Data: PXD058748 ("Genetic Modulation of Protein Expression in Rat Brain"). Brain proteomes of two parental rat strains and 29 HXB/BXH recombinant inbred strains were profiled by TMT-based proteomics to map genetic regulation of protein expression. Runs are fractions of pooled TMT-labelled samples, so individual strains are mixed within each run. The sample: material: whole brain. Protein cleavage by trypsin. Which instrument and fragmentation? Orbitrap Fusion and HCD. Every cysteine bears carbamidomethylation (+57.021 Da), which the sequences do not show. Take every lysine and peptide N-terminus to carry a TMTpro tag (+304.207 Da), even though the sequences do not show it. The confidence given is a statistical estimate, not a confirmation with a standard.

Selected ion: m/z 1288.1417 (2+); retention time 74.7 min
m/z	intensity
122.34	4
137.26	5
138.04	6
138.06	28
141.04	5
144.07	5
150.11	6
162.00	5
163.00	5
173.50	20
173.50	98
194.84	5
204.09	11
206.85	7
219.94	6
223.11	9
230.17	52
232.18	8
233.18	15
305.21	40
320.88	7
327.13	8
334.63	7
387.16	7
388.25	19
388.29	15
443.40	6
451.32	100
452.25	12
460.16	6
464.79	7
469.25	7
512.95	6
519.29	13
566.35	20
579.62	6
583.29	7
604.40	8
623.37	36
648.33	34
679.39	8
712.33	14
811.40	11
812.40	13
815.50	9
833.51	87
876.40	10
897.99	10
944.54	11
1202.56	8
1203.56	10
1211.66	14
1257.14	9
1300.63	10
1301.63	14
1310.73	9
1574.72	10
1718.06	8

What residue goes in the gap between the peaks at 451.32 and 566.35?
The gap amounts to 115.03; the matching residue is aspartate (D) at residue mass 115.03.

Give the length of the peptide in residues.
17 amino acid residues.

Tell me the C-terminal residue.
Lysine [K].

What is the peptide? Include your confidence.
1) M[+15.9949]MEYGTTMVSYQPLGDK: 98%

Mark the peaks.
- 305.21: cleaved tag
- 451.32: y1+
- 452.25: b1+
- 519.29: b2-CH4SO+
- 566.35: y2+
- 583.29: b2+
- 623.37: y3+
- 648.33: b3-CH4SO+
- 712.33: b3+
- 811.40: b4-CH4SO+
- 815.50: y5-H2O+
- 833.51: y5+
- 944.54: y6-NH3+
- 1211.66: y8+
- 1300.63: b9-CH4SO+
- 1301.63: b9-CH4SO+ M+1
- 1310.73: y9+

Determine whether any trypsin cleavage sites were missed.
None present.

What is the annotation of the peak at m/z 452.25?
m/z 452.25 is identified as b1+, representing the first residue (M), charge 1+.